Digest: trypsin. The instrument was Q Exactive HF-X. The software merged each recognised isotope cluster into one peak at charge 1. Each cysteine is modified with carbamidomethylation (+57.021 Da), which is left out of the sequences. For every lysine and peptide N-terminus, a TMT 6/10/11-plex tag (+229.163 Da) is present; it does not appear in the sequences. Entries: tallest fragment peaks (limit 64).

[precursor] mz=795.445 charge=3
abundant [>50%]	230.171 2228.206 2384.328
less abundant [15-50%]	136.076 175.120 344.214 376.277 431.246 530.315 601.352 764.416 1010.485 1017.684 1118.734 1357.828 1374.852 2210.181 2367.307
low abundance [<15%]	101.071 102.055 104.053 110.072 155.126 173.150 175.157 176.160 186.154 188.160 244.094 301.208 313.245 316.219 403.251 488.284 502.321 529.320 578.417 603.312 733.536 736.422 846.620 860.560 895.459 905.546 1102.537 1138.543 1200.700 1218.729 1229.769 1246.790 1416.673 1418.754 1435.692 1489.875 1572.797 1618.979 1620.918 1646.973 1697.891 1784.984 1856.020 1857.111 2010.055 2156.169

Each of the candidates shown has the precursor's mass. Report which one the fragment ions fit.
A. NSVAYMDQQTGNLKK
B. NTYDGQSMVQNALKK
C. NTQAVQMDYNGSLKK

Pick A, NSVAYMDQQTGNLKK.

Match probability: 99%
What each peak is:
101.071 → imm(Q)
104.053 → imm(M)
136.076 → imm(Y)
230.171 → intact tag
244.094 → int. DQ
316.219 → a1
344.214 → b1
376.277 → y1
403.251 → a2
431.246 → b2
502.321 → a3
530.315 → b3
601.352 → b4
733.536 → y2
736.422 → a5
764.416 → b5
846.620 → y3
895.459 → b6
1010.485 → b7
1017.684 → y5
1118.734 → y6
1138.543 → b8
1229.769 → y7-17
1246.790 → y7
1357.828 → y8-17
1374.852 → y8
1489.875 → y9
1620.918 → y10
2384.328 → precursor